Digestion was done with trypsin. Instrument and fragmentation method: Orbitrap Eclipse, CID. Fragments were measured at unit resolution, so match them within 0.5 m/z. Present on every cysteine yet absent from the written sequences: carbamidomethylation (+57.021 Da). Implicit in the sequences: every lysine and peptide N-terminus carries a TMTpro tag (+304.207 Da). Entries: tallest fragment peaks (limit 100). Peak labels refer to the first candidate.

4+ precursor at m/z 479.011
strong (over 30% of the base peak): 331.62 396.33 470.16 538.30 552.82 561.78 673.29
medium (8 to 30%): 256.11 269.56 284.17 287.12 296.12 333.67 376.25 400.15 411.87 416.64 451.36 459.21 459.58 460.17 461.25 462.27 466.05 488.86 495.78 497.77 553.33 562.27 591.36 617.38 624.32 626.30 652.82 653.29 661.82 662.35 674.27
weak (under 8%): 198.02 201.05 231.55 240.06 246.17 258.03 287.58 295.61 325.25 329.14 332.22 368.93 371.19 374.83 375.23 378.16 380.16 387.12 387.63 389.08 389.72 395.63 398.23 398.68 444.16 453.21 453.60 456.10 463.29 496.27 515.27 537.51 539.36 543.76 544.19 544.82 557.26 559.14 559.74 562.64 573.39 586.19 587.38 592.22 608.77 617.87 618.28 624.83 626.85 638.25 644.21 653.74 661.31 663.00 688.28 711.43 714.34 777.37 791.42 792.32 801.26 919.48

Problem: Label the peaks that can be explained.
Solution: 333.67 [y3^2] | 376.25 [b1] | 396.33 [b5^2] | 451.36 [y1] | 462.27 [y5^2] | 495.78 [b7^2] | 497.77 [y6^2] | 538.30 [y2] | 539.36 [y2 M+1] | 552.82 [y7-H2O^2] | 561.78 [y7^2] | 591.36 [b3] | 592.22 [b3 M+1] | 624.32 [b9^2] | 626.30 [y8^2] | 661.82 [y9^2] | 662.35 [b4] | 791.42 [b5] | 792.32 [b5 M+1] | 919.48 [b6]

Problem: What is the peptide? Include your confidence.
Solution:
  ASQAEQAQEQSK (prob. 0.99)

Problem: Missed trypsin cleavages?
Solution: The peptide contains none.